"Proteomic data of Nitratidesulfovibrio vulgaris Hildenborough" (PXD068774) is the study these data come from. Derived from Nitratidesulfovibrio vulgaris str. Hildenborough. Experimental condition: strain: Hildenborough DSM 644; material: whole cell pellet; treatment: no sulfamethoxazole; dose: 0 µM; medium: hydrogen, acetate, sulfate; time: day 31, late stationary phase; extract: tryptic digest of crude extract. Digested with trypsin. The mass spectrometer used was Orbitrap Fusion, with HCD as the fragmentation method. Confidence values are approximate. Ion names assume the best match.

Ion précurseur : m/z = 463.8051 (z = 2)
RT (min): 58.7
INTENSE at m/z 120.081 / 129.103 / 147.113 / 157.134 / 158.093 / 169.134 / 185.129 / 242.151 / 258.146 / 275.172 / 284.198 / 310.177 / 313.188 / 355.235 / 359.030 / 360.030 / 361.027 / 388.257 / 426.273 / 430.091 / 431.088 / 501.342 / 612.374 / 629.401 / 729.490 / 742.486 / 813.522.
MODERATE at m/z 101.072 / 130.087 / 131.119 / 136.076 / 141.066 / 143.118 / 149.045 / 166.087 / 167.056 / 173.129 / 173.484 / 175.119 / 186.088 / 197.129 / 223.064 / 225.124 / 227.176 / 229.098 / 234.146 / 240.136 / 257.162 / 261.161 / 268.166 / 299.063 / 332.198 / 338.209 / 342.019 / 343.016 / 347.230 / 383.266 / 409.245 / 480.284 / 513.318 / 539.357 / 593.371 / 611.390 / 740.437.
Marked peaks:
101.07: Q immonium
129.10: y1-H2O
130.09: y1-NH3
147.11: y1
157.13: a2
185.13: b2
257.16: y2-H2O
258.15: y2-NH3
275.17: y2
313.19: internal AIQ
355.24: internal IQL
388.26: y3
409.25: b4-NH3
426.27: b4
501.34: y4
539.36: b5
612.37: y5-NH3
629.40: y5
742.49: y6
813.52: y7
Peptide call: LAIQLLQK
Probability: 99%
Not ruled out: nothing close
Modifications: none; Theoretical neutral mass: 925.5961 Da; Precursor error: -0.4 ppm; Matched intensity: 45%; Bonds covered: 7 of 7; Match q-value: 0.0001; Source protein: Transporter, CorA family (DVU_2584, Q728L9); Species: Nitratidesulfovibrio vulgaris